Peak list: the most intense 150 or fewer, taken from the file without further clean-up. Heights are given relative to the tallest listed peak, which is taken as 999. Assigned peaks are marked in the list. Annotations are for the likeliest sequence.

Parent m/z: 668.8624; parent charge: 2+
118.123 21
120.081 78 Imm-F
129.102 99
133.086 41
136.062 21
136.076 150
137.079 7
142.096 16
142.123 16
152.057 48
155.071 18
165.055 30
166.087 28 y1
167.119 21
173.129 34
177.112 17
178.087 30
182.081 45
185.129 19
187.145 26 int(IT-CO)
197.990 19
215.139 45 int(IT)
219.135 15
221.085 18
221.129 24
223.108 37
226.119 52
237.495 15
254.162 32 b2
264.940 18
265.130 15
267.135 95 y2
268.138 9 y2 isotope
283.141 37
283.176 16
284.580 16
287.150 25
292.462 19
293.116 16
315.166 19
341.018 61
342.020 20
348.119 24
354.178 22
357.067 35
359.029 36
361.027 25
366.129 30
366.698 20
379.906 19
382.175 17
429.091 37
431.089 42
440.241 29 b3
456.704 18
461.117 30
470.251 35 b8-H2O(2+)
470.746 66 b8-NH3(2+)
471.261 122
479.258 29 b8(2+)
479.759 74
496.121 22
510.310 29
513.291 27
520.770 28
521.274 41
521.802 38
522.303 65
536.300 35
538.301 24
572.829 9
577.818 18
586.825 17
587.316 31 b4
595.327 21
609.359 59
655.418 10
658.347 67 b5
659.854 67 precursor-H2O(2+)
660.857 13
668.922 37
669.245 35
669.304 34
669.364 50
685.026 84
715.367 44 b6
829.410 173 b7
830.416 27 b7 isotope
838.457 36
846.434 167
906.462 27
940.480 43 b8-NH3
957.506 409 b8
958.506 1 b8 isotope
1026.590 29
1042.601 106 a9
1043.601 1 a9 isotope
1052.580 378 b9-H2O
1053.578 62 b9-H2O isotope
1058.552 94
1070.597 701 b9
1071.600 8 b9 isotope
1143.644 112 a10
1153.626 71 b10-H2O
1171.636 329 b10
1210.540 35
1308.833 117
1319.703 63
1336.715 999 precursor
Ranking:
1. RPWFAGNKITF, 99%
Formula: C65H93N17O14; Calculated monoisotopic mass: 1335.7088 Da; Error: +1.1 ppm; Explained intensity: 59%; Bonds covered: 9 of 10; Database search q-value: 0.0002; From protein: Glutathione S-transferase Mu 1 (GSTM1, P09488); Precursor neutral mass: 1335.710 Da; Order not fixed by the main ion series: R1-P2

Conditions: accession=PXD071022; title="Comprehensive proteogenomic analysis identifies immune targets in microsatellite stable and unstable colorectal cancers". This one is from Homo sapiens. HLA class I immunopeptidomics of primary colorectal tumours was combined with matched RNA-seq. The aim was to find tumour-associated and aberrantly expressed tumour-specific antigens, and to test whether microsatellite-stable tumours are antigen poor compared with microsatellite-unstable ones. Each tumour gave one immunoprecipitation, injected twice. Recorded for this sample: material: primary tumor tissue (large intestine); clinical group: mucinous adenocarcinoma; extract: HLA class I peptides (W6/32 immunoprecipitation). These are peptides measured without any protease digest. The mass spectrometer used for acquisition was Orbitrap Ascend.